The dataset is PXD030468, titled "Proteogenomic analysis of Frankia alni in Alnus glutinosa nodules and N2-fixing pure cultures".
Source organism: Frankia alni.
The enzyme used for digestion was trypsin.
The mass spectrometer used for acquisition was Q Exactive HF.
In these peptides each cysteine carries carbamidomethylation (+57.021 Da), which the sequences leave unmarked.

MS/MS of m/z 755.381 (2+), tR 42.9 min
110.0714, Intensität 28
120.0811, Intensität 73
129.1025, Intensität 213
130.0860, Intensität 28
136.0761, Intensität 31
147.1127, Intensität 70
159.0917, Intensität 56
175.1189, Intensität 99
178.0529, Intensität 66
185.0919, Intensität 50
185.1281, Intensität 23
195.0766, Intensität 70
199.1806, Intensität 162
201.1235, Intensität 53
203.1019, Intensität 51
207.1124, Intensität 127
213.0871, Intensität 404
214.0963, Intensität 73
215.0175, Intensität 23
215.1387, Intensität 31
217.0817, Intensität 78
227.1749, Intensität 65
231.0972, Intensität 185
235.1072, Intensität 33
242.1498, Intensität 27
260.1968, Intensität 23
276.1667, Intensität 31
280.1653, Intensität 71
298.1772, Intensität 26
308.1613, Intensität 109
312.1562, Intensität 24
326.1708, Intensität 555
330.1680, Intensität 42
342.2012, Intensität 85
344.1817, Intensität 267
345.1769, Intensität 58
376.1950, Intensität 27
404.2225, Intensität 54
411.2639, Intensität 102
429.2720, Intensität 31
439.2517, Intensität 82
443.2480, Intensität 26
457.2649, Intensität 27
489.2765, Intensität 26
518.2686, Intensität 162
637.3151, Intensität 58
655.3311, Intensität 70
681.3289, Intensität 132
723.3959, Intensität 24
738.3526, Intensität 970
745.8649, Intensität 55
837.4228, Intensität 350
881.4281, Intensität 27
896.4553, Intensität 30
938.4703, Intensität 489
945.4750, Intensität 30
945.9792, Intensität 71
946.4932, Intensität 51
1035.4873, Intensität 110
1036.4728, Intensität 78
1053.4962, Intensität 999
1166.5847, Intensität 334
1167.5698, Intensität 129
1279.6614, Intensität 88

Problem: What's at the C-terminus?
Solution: R, arginine.

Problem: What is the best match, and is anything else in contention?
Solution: ETLIDTVGYNQTR
Conf.: 0.99

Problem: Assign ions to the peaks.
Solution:
1053.4962 → y9
738.3526 → y6
326.1708 → b3-H2O
938.4703 → y8
213.0871 → b2-H2O
837.4228 → y7
1166.5847 → y10
344.1817 → b3
231.0972 → b2
199.1806 → internal LI-CO
518.2686 → y4
681.3289 → y5
1035.4873 → y9-H2O
175.1189 → y1
1279.6614 → y11
342.2012 → internal LID
439.2517 → b4-H2O
1036.4728 → y9-NH3
217.0817 → internal DT
655.3311 → b6-H2O
227.1749 → internal LI
404.2225 → y3
201.1235 → internal TV
203.1019 → a2
330.1680 → internal IDT
429.2720 → a4
136.0761 → imm(Y)
215.1387 → internal TL
276.1667 → y2
457.2649 → b4
443.2480 → internal TLID
312.1562 → internal IDT-H2O

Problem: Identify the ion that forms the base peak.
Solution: At m/z 1053.4962: y9, corresponding to the last 9 residues (DTVGYNQTR), charge 1+.

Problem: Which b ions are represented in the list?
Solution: b2, b3 and b4.